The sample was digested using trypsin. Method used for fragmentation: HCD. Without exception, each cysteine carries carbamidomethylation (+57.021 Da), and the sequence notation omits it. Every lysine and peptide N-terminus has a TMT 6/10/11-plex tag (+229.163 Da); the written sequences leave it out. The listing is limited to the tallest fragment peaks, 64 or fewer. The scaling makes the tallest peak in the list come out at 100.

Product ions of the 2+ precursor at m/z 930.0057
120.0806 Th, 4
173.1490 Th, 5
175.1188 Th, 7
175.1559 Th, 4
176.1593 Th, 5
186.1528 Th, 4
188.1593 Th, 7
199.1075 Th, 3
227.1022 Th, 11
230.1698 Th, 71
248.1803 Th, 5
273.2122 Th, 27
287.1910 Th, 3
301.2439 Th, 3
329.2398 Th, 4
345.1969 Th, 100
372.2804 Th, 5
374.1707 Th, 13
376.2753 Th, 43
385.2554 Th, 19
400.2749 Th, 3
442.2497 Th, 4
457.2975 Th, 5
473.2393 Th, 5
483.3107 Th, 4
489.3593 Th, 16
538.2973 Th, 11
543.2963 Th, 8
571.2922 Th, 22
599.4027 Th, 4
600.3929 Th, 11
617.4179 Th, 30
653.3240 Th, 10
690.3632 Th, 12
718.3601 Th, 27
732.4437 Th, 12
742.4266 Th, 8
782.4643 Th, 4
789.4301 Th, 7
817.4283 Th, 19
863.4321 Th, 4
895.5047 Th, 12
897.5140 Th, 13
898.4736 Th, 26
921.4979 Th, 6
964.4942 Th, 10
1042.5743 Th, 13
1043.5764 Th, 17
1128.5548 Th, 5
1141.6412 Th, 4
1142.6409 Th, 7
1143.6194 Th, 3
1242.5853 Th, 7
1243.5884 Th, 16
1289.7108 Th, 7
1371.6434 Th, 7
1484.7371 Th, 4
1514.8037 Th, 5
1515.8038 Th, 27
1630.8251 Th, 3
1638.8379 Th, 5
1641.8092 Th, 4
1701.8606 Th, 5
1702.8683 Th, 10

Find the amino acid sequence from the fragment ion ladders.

Neutral precursor mass: 1857.997 Da, from m/z 930.0057 at charge 2+.

y series, read from the C-terminus, beginning at water plus a proton (19.018):
y1 376.2753: +357.2575 = K(+229.16)
y2 489.3593: +113.0840 = L/I
y3 617.4179: +128.0586 = Q
y4 732.4437: +115.0258 = D
y5 895.5047: +163.0610 = Y
y6 1042.5743: +147.0696 = F
y7 1141.6412: +99.0669 = V
y? 1514.8037: +373.1625 = unidentified residues
The gap from the last y ion to the whole peptide (MH+) is 344.20, which corresponds to D with the terminal +229.16

With a proton (1.007) as the starting point, the b ladder from the N-terminus reads:
b1 345.1969: +344.1896 = D with the terminal +229.16
b2 442.2497: +97.0528 = P
b3 571.2922: +129.0425 = E
b4 718.3601: +147.0679 = F
b5 817.4283: +99.0682 = V
b6 964.4942: +147.0659 = F
b8 1242.5853: +278.0911 = maybe D + Y, or F + M, or M + M(+15.99); order not shown
Subtract the last b ion from the whole peptide (MH+, less water): 598.41 = unidentified residues

Matched to DPEFVFYDQLK, 1857.992 Da calc. The mass differences alone cannot distinguish L from I.

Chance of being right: 99%
Annotation: 345.1969 b(1), 230.1698 whole tag, 376.2753 y(1), 617.4179 y(3), 718.3601 b(4), 571.2922 b(3), 817.4283 b(5), 1043.5764 y(6) isotope, 489.3593 y(2), 1042.5743 y(6), 374.1707 internal PEF, 690.3632 a(4), 732.4437 y(4), 895.5047 y(5), 227.1022 internal PE, 600.3929 y(3)-NH3, 964.4942 b(6), 543.2963 a(3), 789.4301 a(5), 1242.5853 b(8), 473.2393 internal PEFV, 1514.8037 y(10), 442.2497 b(2), 120.0806 imm. F, 1141.6412 y(7), 599.4027 y(3)-H2O, 199.1075 internal PE-CO